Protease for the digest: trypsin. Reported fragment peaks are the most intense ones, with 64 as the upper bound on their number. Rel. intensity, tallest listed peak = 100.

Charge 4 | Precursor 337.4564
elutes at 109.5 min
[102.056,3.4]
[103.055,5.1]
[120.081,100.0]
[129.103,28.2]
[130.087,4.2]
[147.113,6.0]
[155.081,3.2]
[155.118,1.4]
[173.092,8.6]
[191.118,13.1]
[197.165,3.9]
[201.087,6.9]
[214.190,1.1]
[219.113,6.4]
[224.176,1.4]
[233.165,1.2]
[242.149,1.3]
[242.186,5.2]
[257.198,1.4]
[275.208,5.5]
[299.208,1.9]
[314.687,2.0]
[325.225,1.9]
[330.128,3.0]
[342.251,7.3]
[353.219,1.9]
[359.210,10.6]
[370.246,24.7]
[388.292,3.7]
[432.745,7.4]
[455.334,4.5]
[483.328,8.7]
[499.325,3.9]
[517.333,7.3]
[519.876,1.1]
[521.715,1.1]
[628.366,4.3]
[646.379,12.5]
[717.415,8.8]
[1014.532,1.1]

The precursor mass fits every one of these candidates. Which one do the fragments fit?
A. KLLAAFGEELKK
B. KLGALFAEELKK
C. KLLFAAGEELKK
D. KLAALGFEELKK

Choice B (KLGALFAEELKK). Counting the matched b and y ions gives 6 for A, 12 for B, 6 for C and 6 for D.

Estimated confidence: confident, 99%
Assignments: 147.113 (y1 +K); 275.208 (y2 +K); 388.292 (y3 +L); 517.333 (y4 +E); 646.379 (y5 +E); 717.415 (y6 +A); 359.210 (y6^2); 432.745 (y7^2 +F); 242.186 (b2 +KL); 299.208 (b3 +G); 370.246 (b4 +A); 483.328 (b5 +L); 129.103 (y1-H2O); 130.087 (y1-NH3); 257.198 (y2-H2O); 499.325 (y4-H2O); 628.366 (y5-H2O); 314.687 (y5-H2O^2); 224.176 (b2-H2O); 353.219 (b4-NH3); 233.165 (b5-H2O^2); 214.190 (a2); 342.251 (a4); 455.334 (a5); 173.092 (AE-CO internal); 191.118 (FA-CO internal); 201.087 (AE internal); 219.113 (FA internal); 242.149 (LGA internal); 330.128 (AEE internal); 102.056 (Imm-E); 120.081 (Imm-F)